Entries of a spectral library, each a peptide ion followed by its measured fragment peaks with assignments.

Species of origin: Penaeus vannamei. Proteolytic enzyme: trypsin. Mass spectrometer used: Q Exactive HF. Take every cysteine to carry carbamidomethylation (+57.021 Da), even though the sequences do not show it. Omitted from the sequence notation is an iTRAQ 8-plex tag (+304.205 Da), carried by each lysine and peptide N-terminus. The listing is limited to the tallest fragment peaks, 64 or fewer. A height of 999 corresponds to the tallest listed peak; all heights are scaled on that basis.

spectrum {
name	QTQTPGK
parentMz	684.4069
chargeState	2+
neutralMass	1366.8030
Product m/z	Abund	Annotation
141.09	148
143.10	285
143.11	122
145.10	415
145.11	145
147.11	153
149.04	82
149.12	99
159.10	106
160.09	85
161.11	75
163.11	244
167.06	146
175.12	110
201.18	999
203.18	189
205.19	127
219.19	803
221.08	97
221.19	188
223.20	107
225.04	198
239.09	280
285.01	125
299.06	138
305.21	248	intact tag
317.17	126
323.22	166
335.18	146
341.02	115
355.07	378
359.03	980
387.21	82
403.28	155
405.27	102	a1
419.25	78
429.09	300
429.26	155
433.27	748	b1
451.32	360	y1
470.24	75
534.32	129	b2
605.39	853	y3
644.36	88	b3-H2O
651.36	80
651.86	151
662.38	292	b3
667.39	91
675.41	122	precursor-H2O++
675.89	196	precursor-NH3++
706.44	160	y4
719.40	110
735.43	77
745.41	162	b4-H2O
763.42	283	b4
935.54	268	y6
1045.58	142
1046.58	197
1062.58	83
1063.60	596
1149.63	235
1207.67	101
1224.70	79
1225.71	146
}
Certainty: 95%

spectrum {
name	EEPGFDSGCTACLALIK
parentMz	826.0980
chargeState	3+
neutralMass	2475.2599
Product m/z	Abund	Annotation
102.06	93	Imm-E
110.07	477
124.09	82
133.04	189	Imm-C(cam)
136.08	402
139.09	70
141.09	131
143.10	187
145.10	294
145.11	72
147.11	124
149.12	71
156.08	158
157.10	84
158.08	74
159.09	110
160.09	70
161.11	83
163.11	149
175.12	112
201.18	559
203.18	185
205.19	110
213.10	77
219.19	617
221.19	170
223.20	108
253.08	145
305.21	269
323.22	122
345.16	97	internal-ACL
433.26	110
434.25	280	b1
451.32	999	y1
468.27	83
479.77	86
508.28	160
548.82	98
553.26	96
563.30	587	b2
564.39	412	y2
564.82	69
608.36	74
614.38	79
622.36	221
638.29	80
647.29	72
662.41	180
677.49	236	y3
678.91	105
704.41	93
711.40	76
719.30	96
726.42	72
747.41	74
748.53	228	y4
798.43	115
864.44	114	b5
896.50	70
927.43	140
970.03	83
979.47	140	b6
1123.53	115	b8
1283.57	98	b9
}
Certainty: 99%